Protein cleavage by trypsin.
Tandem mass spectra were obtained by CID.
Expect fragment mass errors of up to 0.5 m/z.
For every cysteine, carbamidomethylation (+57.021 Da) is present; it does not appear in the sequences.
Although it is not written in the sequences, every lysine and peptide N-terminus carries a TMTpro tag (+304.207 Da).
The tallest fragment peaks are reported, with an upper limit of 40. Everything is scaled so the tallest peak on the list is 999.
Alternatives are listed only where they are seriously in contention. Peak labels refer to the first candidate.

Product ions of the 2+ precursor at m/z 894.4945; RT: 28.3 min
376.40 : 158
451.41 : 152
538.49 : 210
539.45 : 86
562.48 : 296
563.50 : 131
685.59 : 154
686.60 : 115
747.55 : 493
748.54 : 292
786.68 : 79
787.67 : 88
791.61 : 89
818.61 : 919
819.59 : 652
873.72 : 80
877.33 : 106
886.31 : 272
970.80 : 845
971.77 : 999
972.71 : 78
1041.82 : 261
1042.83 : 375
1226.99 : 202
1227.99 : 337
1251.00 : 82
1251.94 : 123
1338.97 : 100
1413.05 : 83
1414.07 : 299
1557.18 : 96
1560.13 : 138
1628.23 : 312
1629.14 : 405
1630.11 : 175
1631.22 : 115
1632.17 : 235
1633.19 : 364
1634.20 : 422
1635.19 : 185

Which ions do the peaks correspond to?
y1 +K 451.41; y2 +S 538.49; y3 +F 685.59; y4 +T 786.68; y5 +S 873.72; y6 +P 970.80; y7 +A 1041.82; y9 +GQ 1226.99; y11 +GE 1413.05; b1 +A 376.40; b3 +GE 562.48; b5 +GQ 747.55; b6 +A 818.61; y2 M+1 539.45; b3 M+1 563.50; b5 M+1 748.54

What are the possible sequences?
AGEGQAPSTFSK
Confidence: 99%
Runners-up: none

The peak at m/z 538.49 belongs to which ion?
That peak, m/z 538.49, is y2: the last 2 residues (SK), charge 1+.

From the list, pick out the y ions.
y1, y2, y3, y4, y5, y6, y7, y9 and y11.

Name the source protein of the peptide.
Lysine-specific demethylase 4B (KDM4B, O94953), residues 591 to 602.